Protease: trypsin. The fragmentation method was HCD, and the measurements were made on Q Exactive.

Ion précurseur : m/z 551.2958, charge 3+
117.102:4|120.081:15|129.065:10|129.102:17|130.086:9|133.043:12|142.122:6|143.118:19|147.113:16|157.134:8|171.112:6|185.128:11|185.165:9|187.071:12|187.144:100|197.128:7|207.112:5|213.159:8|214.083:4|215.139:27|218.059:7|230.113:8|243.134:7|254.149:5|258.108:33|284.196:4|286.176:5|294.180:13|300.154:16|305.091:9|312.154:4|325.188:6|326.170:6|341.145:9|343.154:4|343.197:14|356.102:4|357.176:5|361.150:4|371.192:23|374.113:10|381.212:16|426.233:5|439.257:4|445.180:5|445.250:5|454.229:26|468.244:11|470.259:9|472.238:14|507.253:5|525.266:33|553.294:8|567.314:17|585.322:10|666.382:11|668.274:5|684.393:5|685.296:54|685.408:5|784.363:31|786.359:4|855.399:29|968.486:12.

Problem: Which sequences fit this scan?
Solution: {"TIAGEIVLAVC(+57.02)GSSFK": "99%"}

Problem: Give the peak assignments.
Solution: 120.081 = F immonium, 129.065 = int AG, 129.102 = y1-18, 130.086 = y1-17, 133.043 = C(cam) immonium, 143.118 = int AV-28, 147.113 = y1, 157.134 = int IA-28, 171.112 = int AV, 185.128 = int IA, 185.165 = int IV-28, 187.071 = int GE, 187.144 = a2, 197.128 = b2-18, 213.159 = int IV, 215.139 = b2, 218.059 = int C(+57.02)G, 243.134 = int EI, 258.108 = int AGE, 284.196 = int VLA, 286.176 = b3, 294.180 = y2, 300.154 = int GEI, 305.091 = int C(+57.02)GS, 325.188 = b4-18, 343.154 = y6^2, 343.197 = b4, 371.192 = int IAGE, 381.212 = y3, 454.229 = b5-18, 468.244 = y4, 472.238 = b5, 507.253 = y5-18, 525.266 = y5, 567.314 = b6-18, 585.322 = b6, 666.382 = b7-18, 668.274 = y6-17, 684.393 = b7, 685.296 = y6, 784.363 = y7, 855.399 = y8, 968.486 = y9

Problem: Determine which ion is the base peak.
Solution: m/z 187.144 corresponds to a2, i.e. the first 2 residues (TI), charge 1+, minus CO.

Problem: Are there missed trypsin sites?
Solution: No missed sites.

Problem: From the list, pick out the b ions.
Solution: b2, b3, b4, b5, b6 and b7.